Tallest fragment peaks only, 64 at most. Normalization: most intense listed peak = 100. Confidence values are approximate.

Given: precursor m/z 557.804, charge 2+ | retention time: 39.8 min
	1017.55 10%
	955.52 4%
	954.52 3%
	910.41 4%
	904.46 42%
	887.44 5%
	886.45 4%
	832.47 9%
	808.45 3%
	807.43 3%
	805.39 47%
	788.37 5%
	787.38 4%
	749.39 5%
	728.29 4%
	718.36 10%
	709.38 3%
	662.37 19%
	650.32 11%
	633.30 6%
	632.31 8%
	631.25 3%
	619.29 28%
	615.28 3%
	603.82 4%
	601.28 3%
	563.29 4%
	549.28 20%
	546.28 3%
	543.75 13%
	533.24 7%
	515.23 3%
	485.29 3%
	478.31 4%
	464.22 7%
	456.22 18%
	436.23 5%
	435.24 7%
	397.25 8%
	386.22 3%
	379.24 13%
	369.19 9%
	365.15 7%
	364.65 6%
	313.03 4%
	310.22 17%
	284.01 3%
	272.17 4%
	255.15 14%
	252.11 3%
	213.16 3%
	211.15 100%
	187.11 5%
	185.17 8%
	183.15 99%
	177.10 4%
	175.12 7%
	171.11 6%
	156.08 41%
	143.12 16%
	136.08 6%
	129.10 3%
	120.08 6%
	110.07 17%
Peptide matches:
1. PLVSVYSNVH (99%)
Elemental formula: C51H79N13O15 | Theoretical neutral mass: 1113.5819 Da | Explained intensity: 70% | Bonds covered: 9 of 9 | Organism: Homo sapiens | Observed mass: 1113.593 Da | Residues whose order the peaks leave open: none
Peak identities: 110.07 = immonium H; 136.08 = immonium Y; 156.08 = y1; 183.15 = a2; 185.17 = int(LV-CO); 187.11 = int(VS); 211.15 = b2; 213.16 = int(LV); 255.15 = y2; 310.22 = b3; 365.15 = int(YSN); 369.19 = y3; 379.24 = b4-H2O; 397.25 = b4; 456.22 = y4; 464.22 = int(VYSN); 478.31 = b5-H2O; 601.28 = y5-H2O; 619.29 = y5; 718.36 = y6; 787.38 = y7-H2O; 788.37 = y7-NH3; 805.39 = y7; 886.45 = y8-H2O; 887.44 = y8-NH3; 904.46 = y8; 1017.55 = y9

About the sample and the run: Sample organism: Homo sapiens. Tandem mass spectra were obtained by HCD.